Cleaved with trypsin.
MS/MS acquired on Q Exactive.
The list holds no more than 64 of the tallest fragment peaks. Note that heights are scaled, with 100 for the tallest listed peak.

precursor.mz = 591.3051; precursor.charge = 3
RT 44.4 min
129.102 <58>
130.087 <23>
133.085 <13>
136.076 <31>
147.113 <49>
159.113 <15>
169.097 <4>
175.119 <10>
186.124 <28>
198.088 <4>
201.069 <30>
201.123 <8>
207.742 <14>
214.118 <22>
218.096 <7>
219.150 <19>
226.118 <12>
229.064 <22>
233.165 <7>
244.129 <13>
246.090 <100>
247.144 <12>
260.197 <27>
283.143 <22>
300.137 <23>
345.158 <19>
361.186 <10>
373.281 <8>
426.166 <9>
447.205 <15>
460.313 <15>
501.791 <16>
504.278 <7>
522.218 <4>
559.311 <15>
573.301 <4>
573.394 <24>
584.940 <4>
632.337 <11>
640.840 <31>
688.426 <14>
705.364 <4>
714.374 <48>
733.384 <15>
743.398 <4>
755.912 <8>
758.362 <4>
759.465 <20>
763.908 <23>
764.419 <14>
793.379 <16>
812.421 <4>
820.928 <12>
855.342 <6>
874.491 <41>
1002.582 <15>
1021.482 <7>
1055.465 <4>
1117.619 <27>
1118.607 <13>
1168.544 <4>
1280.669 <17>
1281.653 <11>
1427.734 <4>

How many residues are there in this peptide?
The peptide is 15 residues long.

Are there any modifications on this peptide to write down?
None to report.

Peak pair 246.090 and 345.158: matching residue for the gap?
For a gap of 99.068, the match is valine (V), with residue mass 99.068.

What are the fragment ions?
y1 at 147.113, y2 at 260.197, y3 at 373.281, y4 at 460.313, y5 at 573.394, y6 at 688.426, y7 at 759.465, y8 at 874.491, y9 at 1002.582, y9++ at 501.791, y10 at 1117.619, y10++ at 559.311, y11 at 1280.669, y11++ at 640.840, y12 at 1427.734, y12++ at 714.374, y13++ at 763.908, y14++ at 820.928, b2 at 246.090, b3 at 345.158, y1-H2O at 129.102, y1-NH3 at 130.087, y12-H2O++ at 705.364, y14-NH3++ at 812.421, b2-NH3 at 229.064, a2 at 218.096, int. NV-CO at 186.124, int. LS at 201.123, int. NV at 214.118, int. VF-CO at 219.150, int. DK at 244.129, int. VF at 247.144, int. NVF at 361.186, int. FYD at 426.166, int. YDKD at 522.218, Y immonium at 136.076

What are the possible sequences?
MNVFYDKDADLSLIK (firm)

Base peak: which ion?
The peak at m/z 246.090 is assigned to b2, which represents the first 2 residues (MN), charge 1+.

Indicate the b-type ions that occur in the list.
b2 and b3.